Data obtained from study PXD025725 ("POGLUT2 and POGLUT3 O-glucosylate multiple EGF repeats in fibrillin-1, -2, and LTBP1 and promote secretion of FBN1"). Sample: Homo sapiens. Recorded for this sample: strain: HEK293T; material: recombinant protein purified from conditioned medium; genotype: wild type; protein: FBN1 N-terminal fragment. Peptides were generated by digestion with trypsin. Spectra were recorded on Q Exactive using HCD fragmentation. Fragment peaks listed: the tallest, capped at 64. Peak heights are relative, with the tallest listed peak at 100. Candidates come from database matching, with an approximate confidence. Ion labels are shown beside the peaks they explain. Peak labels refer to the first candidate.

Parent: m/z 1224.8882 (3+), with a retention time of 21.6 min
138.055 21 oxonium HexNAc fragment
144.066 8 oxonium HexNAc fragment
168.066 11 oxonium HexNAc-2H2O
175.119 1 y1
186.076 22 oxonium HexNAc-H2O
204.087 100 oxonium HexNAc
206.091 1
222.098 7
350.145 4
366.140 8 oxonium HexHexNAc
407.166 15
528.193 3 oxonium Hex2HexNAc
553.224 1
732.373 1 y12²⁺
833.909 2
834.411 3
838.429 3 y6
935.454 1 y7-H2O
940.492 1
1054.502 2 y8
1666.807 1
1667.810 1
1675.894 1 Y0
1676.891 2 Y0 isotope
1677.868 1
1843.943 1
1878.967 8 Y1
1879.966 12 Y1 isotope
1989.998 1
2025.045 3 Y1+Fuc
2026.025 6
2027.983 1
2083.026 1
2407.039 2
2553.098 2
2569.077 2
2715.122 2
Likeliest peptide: VLPVNVTDYC(+57.02)QLVR plus an N-glycan near 1997 Da; its composition is open
Estimated confidence: 0.90
Neutral mass: 3671.643 Da